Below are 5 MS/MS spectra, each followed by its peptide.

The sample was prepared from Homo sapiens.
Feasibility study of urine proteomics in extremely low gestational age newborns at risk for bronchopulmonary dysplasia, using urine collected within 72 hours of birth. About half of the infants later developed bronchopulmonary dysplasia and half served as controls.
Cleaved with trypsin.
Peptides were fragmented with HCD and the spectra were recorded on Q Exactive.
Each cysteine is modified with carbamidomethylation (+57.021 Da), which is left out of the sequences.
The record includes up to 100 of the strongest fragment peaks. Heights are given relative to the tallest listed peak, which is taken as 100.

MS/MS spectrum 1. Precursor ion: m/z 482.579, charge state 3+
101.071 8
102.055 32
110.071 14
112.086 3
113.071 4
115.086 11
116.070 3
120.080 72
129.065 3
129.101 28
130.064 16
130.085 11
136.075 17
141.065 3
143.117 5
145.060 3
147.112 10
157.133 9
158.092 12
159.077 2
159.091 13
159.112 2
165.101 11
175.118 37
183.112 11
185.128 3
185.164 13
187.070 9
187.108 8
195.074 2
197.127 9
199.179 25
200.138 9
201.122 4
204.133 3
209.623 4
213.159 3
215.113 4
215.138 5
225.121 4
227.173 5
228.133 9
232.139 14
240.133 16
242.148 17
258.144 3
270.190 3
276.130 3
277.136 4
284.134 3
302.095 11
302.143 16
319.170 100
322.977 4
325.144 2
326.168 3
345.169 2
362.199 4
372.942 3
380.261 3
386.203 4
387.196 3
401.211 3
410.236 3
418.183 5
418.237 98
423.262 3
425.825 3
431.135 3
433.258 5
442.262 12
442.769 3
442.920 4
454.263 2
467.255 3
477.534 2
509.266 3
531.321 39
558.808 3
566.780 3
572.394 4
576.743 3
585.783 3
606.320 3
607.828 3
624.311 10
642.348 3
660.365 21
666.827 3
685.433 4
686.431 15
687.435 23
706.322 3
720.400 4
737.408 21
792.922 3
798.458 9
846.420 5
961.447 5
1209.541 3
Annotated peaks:
mz,ion
101.07,Q immonium
102.06,E immonium
112.09,R-NH3 immonium
145.06,b2
158.09,y1-NH3
175.12,y1
209.62,y4²⁺
215.11,y2-NH3
232.14,y2
240.13,b3-H2O
258.14,b3
302.10,int(DGE)
302.14,y3-NH3
319.17,y3
386.20,b4
401.21,y4-NH3
418.24,y4
431.14,int(DGEE)
467.26,b5-H2O
531.32,y5
585.78,y11-H2O²⁺
642.35,y6-H2O
660.37,y6
846.42,y8
961.45,y9
Possible sequences:
1. GSIQVDGEELVSGR, probability 0.99
Modifications: none; Residues the ladder does not order: G1-S2, G7-E8

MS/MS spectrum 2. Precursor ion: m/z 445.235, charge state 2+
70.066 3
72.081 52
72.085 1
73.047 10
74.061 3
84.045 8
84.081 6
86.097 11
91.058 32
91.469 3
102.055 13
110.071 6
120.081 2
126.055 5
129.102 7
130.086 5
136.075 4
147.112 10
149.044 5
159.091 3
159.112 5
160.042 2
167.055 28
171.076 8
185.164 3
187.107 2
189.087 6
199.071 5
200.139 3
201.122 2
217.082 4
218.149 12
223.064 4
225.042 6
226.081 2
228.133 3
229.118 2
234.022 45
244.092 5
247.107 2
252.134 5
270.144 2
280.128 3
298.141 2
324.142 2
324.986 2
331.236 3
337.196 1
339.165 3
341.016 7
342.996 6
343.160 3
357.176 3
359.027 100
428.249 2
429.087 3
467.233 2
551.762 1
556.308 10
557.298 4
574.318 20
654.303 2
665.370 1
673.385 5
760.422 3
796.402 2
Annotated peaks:
mz,ion
72.08,V immonium
84.05,E-H2O immonium
84.08,K-NH3 immonium
86.10,L/I immonium
102.06,a1
129.10,y1-H2O
130.09,y1-NH3
147.11,y1
189.09,a2
199.07,b2-H2O
200.14,y2-H2O
201.12,y2-NH3
217.08,b2
218.15,y2
298.14,b3-H2O
331.24,y3
337.20,y6²⁺
339.17,int(ENL-H2O)
343.16,int(VEN)
357.18,int(ENL)
428.25,y4-NH3
556.31,y5-H2O
557.30,y5-NH3
574.32,y5
654.30,b6-H2O
673.39,y6
760.42,y7
Possible sequences:
1. ESVENLAK, probability 0.99
Modifications: none; Residues the ladder does not order: E4-N5

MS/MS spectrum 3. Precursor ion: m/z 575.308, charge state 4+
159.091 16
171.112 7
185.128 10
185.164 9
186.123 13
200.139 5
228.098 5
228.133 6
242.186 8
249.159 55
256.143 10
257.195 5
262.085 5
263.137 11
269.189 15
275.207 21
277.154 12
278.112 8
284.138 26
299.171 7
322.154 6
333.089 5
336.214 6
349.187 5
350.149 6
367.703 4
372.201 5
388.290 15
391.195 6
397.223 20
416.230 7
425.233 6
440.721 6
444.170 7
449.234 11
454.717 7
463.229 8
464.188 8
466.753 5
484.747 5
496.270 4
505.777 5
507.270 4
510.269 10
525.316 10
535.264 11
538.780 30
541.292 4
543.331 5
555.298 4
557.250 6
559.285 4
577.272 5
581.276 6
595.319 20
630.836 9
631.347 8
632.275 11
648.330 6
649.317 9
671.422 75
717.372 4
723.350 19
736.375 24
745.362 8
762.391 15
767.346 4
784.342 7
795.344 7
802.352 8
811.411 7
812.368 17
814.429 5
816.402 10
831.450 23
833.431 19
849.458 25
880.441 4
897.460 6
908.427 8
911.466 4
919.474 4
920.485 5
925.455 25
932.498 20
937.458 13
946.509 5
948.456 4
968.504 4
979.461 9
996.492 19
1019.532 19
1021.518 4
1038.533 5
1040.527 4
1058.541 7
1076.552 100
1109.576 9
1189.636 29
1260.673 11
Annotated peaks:
mz,ion
159.09,W immonium
171.11,int(IG)
185.13,int(LA)
186.12,int(GK)
200.14,int(NL-CO)
228.13,int(NL)
242.19,int(LK)
249.16,a2
256.14,int(PW-CO)
257.20,y2-H2O
262.09,int(TC)
275.21,y2
277.15,b2
278.11,int(YN)
284.14,int(PW)
299.17,int(NLA)
322.15,int(WY-CO)
336.21,y5²⁺
349.19,int(YGK)
350.15,int(WY)
372.20,int(GKW)
388.29,y3
391.20,int(YNL)
397.22,int(PWL)
416.23,y6²⁺
444.17,int(CPW)
454.72,b7-NH3²⁺
463.23,b7²⁺
464.19,int(WYN)
466.75,y7²⁺
510.27,y8²⁺
525.32,int(PWLK)
535.26,int(YGKW)
538.78,y9²⁺
557.25,int(CPWL)
577.27,int(WYNL)
595.32,y10²⁺
630.84,y11²⁺
671.42,y5
811.41,b6
814.43,y6-NH3
831.45,y6
897.46,a7
908.43,b7-NH3
925.46,b7
932.50,y7
1019.53,y8
1021.52,b8-NH3
1038.53,b8
1058.54,y9-H2O
1076.55,y9
1109.58,b9
1189.64,y10
1260.67,y11
Possible sequences:
1. IYGKWYNLAIGSTCPWLKK, probability 0.99
Modifications: only the fixed ones; Residues the ladder does not order: I1-Y2, G3-Y6, P15-W16

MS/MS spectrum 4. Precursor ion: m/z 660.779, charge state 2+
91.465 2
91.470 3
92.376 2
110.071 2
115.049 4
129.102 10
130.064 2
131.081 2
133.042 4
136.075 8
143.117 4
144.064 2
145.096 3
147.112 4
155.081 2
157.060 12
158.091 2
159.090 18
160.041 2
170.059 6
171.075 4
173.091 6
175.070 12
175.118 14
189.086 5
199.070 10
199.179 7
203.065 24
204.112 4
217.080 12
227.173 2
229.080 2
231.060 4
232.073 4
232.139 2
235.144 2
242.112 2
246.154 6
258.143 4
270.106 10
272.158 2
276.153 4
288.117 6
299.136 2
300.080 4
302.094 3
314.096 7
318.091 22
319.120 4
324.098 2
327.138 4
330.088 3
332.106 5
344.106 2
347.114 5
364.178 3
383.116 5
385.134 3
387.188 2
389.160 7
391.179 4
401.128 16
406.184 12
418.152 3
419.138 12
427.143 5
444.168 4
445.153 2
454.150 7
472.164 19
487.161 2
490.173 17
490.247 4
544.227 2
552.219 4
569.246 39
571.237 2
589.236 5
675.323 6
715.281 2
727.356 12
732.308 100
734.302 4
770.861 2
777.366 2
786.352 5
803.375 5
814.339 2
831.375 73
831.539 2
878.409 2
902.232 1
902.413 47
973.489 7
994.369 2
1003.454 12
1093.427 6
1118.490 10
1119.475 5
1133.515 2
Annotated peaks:
mz,ion
133.04,C(cam) immonium
136.08,Y immonium
145.10,int(TA-CO)
155.08,int(TA-H2O)
158.09,y1-NH3
173.09,int(TA)
175.07,a2
175.12,y1
189.09,int(DT-CO)
199.07,int(DT-H2O)
203.07,b2
217.08,int(DT)
231.06,int(DD)
232.07,int(CA)
246.15,y2
270.11,int(DTA-H2O)
272.16,int(TAV)
288.12,int(DTA)
300.08,b3-H2O
314.10,int(DDT-H2O)
318.09,b3
324.10,int(YC)
332.11,int(DDT)
387.19,int(DTAV)
389.16,y3-NH3
401.13,b4-H2O
406.18,y3
419.14,b4
472.16,b5-H2O
487.16,int(YYC)
490.17,b5
552.22,y4-NH3
569.25,y4
571.24,b6-H2O
589.24,b6
715.28,y5-NH3
732.31,y5
831.38,y6
902.41,y7
1003.45,y8
1118.49,y9
Possible sequences:
1. SDDTAVYYCAR, probability 0.99
Modifications: only the fixed ones; Residues the ladder does not order: S1-D2

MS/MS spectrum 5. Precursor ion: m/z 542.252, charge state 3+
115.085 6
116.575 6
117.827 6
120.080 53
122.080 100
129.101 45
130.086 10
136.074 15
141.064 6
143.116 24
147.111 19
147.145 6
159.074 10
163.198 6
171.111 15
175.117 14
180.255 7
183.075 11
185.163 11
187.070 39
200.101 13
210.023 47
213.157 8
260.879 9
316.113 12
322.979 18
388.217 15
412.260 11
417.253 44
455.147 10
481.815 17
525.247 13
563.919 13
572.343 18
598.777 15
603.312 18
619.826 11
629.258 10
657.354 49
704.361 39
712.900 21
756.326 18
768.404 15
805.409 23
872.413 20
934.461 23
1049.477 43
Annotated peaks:
mz,ion
120.08,F immonium
129.10,y1-H2O
130.09,y1-NH3
143.12,a2
147.11,y1
171.11,b2
316.11,int(GEE)
417.25,y3
525.25,y9²⁺
598.78,y10²⁺
603.31,y5
704.36,y6
756.33,y13²⁺
805.41,y7
934.46,y8
1049.48,y9
Possible sequences:
1. LGEEFDETTADNRK, probability 0.99
Modifications: none; Residues the ladder does not order: A10-D11, N12-R13